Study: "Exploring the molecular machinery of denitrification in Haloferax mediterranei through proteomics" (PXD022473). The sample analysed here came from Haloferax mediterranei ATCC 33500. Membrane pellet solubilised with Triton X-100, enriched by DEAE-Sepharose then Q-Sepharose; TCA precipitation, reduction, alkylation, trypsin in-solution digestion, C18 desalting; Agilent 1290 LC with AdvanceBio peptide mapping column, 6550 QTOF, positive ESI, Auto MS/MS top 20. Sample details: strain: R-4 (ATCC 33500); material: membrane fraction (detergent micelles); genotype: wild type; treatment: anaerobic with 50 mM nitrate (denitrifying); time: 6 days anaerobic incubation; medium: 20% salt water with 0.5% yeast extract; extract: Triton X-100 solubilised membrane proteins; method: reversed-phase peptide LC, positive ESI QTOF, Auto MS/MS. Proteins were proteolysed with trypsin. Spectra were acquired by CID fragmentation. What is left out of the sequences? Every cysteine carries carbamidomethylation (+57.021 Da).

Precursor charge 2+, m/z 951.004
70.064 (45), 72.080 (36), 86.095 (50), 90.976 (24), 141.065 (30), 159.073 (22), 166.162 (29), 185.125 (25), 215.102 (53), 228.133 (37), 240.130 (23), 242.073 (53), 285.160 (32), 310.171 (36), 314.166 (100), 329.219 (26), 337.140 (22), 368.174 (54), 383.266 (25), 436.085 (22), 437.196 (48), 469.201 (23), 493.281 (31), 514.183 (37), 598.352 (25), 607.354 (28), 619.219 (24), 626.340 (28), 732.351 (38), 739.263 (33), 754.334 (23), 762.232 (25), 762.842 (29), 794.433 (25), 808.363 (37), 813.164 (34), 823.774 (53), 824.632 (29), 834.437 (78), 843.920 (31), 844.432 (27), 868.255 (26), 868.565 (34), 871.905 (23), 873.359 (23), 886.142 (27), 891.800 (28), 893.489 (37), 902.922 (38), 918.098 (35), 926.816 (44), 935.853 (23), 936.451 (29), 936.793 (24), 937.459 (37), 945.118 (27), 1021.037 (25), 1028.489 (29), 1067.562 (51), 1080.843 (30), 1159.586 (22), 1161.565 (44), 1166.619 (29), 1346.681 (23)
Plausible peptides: {"DVVQLAAHNAFQYIGVR": "fairly high"}
Elemental formula: C86H133N25O24 | Theoretical neutral mass: 1899.9955 Da | Cleavages seen: 7 of 16 | Organism: Haloferax mediterranei | Neutral mass: 1899.993 Da | Order not shown by the fragments: Q4-L5, A7-H8, N9-Q12, Y13-R17
Peak labels:
imm V 72.080
imm L/I 86.095
b2 215.102
b3 314.166
a6 598.352
y5 607.354
b6 626.340
y14^2 794.433
b8 834.437
y16^2 893.489
y9 1067.562
y12 1346.681